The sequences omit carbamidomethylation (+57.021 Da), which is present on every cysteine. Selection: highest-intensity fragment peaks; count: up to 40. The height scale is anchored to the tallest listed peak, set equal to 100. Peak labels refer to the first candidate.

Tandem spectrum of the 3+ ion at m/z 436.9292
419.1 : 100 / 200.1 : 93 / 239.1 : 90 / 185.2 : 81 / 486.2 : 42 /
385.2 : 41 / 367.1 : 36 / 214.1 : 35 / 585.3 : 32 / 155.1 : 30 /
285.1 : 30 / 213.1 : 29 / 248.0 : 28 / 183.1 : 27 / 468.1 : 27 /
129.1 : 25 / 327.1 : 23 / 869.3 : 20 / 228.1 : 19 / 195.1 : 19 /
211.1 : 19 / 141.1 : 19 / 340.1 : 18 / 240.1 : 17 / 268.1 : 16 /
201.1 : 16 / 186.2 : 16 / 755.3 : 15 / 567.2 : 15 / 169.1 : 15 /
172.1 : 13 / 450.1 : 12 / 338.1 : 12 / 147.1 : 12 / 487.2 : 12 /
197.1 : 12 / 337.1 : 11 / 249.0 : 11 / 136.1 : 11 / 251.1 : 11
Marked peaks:
147.1,y(1)
248.0,y(2)
385.2,y(3)
486.2,y(4)
585.3,y(5)
755.3,y(7)
869.3,y(8)
213.1,b(2)
327.1,b(3)
367.1,y(3)-H2O
468.1,y(4)-H2O
195.1,b(2)-H2O
185.2,a(2)
487.2,y(4) M+1
Putative IDs: {"IVNINGLVTHTK": 0.99}
Mods: none | Monoisotopic mass: 1307.7561 Da | Precursor error: +7.4 ppm | Explained intensity: 38% | Cleavages seen: 9 of 11 | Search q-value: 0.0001 | Protein: Uncharacterized protein ORF78 (ORF78, F1D1A0) | Observed mass: 1307.766 Da | Stretches of unproven order: I1-V2, G6-L7

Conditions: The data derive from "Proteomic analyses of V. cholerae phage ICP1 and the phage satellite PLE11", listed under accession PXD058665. Organisms in this study: Vibrio cholerae O1 biovar El Tor str. N16961 and Vibrio phage ICP1_2006_E. Sample details: strain: ICP1_2006_Dha_E deltaCRISPR deltacas2-3; material: purified ICP1 virions; genotype: PLE-negative host; treatment: infection with ICP1_2006_Dha_E deltaCRISPR deltacas2-3 at MOI 2.5. The proteins had been digested by trypsin. Run on Orbitrap Fusion Lumos, fragmented with HCD. Fragment masses are of low resolution, good to about 0.5 m/z.